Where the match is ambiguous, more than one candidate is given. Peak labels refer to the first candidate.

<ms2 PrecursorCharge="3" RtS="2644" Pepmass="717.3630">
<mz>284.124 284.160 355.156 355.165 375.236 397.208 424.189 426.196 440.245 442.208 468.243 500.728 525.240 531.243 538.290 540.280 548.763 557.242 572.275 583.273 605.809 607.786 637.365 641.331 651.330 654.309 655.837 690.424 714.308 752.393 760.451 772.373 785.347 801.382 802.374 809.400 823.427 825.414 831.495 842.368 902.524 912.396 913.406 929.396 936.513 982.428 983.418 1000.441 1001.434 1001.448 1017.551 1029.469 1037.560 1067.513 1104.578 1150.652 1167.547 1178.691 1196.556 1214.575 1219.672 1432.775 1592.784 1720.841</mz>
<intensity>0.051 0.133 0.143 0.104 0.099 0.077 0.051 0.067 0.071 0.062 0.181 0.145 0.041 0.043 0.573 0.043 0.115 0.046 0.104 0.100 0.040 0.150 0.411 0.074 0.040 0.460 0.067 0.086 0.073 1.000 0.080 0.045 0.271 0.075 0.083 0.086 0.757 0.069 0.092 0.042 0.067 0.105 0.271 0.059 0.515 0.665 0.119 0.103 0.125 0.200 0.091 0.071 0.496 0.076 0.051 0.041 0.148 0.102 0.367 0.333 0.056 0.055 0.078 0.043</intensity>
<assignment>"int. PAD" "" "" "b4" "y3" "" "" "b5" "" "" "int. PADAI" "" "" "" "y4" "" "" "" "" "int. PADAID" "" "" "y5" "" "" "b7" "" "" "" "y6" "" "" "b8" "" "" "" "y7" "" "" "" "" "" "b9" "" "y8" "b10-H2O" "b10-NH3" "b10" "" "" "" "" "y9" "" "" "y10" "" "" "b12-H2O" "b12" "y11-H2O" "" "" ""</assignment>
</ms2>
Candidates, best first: {"APADAIDMQSLTLADVYVTR": "99%"}
Modifications: none; Chemical formula: C93H152N24O32S; Mass error: -2.5 ppm; Share of listed intensity explained: 67%; Cleavages seen: 13 of 19; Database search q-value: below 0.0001; From protein: ABC transporter, periplasmic component (CCNA_02275, A0A0H3C9E9); Residues the ladder does not order: A1-D4, I6-D7, V18-R20

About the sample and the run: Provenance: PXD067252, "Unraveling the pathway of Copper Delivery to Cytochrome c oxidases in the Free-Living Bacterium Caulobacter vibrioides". Sample origin: Caulobacter vibrioides NA1000. Recorded for this sample: strain: NA1000; material: whole cells. Proteolysis: trypsin. Acquisition instrument: timsTOF Pro.